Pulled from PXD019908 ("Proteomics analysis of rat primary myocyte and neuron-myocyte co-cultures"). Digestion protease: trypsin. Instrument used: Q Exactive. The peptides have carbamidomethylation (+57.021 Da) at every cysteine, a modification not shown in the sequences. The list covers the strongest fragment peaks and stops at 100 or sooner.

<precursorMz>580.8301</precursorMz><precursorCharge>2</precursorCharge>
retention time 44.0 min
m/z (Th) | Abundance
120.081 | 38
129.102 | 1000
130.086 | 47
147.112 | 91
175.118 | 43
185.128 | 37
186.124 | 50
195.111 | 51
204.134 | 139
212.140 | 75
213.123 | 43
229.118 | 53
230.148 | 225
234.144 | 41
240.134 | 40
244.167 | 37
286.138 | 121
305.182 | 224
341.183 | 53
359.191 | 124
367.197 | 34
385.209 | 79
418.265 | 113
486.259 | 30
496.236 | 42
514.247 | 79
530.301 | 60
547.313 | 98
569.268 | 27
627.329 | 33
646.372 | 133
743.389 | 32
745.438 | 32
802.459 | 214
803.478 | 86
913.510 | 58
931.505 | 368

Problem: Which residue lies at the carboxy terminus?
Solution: K (lysine).

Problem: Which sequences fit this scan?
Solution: TKEGVVEITGK
Confidence: high

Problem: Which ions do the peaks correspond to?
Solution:
ion	m/z
y1-H2O	129.10
y1-NH3	130.09
y1	147.11
y2-H2O	186.12
y2	204.13
b2-H2O	212.14
b2-NH3	213.12
internal VE	229.12
b2	230.15
internal EGV	286.14
y3	305.18
b3-H2O	341.18
b3	359.19
internal EGVV	385.21
y4	418.27
y10^2	530.30
y5	547.31
y6	646.37
b7	743.39
y7	745.44
y8	802.46
y9-H2O	913.51
y9	931.51

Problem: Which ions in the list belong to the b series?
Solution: b2, b3 and b7.

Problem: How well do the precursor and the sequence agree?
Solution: Theory gives m/z 580.8297; the error is then +0.7 ppm.